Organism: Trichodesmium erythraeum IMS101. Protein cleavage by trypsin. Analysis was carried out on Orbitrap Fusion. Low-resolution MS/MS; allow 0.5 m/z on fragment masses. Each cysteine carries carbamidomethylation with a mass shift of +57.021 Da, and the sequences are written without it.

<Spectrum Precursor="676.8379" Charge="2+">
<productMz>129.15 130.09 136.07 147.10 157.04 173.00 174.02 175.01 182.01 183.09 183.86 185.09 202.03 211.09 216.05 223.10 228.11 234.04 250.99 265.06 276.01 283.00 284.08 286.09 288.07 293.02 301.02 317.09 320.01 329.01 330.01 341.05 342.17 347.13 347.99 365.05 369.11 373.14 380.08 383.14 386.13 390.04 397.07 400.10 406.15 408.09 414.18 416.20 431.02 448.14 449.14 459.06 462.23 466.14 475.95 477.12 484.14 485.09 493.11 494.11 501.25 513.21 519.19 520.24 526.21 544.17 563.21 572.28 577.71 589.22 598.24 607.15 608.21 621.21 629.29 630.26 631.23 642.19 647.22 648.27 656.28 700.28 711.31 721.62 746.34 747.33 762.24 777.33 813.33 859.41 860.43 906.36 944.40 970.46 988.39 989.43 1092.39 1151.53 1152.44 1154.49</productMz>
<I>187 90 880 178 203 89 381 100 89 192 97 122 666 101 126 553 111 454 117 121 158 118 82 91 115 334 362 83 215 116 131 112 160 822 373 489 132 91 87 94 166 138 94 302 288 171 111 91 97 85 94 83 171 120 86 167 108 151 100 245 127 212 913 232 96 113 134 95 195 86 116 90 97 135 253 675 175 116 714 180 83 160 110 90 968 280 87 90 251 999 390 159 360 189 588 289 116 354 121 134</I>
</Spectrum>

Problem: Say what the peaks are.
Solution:
mz,ion
147.10,y1
234.04,y2
347.13,y3
462.23,y4
519.19,y5
647.22,y6
746.34,y7
859.41,y8
988.39,y9
1151.53,y10
202.03,b2
365.05,b3
494.11,b4
607.15,b5
216.05,y2-H2O
970.46,y9-H2O
477.12,b4-NH3
589.22,b5-H2O
174.02,a2
466.14,a4
136.07,imm. Y
520.24,y5 isotope
648.27,y6 isotope
747.33,y7 isotope
860.43,y8 isotope
989.43,y9 isotope
1152.44,y10 isotope

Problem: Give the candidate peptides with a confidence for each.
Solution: NSYELVQGDISK [99%]